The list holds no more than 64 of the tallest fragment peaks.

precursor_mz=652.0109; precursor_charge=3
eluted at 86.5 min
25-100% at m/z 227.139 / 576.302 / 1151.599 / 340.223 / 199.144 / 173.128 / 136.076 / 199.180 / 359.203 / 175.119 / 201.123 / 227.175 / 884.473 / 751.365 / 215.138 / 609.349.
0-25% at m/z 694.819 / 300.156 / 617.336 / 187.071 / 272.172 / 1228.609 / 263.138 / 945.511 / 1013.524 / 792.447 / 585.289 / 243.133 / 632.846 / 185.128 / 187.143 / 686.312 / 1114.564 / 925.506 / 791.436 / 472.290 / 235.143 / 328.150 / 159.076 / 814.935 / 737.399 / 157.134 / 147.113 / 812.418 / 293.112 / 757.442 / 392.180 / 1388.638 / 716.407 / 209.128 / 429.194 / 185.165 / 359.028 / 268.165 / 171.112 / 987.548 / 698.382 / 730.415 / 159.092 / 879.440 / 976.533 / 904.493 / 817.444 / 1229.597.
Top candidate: [+42.0106]-LALIIC[+57.0215]NTEFQHLSPR
Confidence: leaning, 80%
Other contenders: anything else [doubtful, 20%]
Neutral mass: 1953.011 Da
Peaks accounted for: 227.14 b2, 340.22 b3, 199.14 a2, 359.20 y3, 175.12 y1, 884.47 y7, 751.37 y12^2+, 609.35 y5, 694.82 y11^2+, 272.17 y2, 1228.61 y10, 1013.52 y8, 686.31 y11-NH3^2+, 1114.56 y9, 472.29 y4, 737.40 y6, 1388.64 y11, 209.13 b2-H2O

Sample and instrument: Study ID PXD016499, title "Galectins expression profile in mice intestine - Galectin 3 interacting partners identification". The sample is from Mus musculus. The sample: strain: C57BL/6; material: jejunum enterocytes. Digestion enzyme: trypsin. Fragmentation mode: HCD.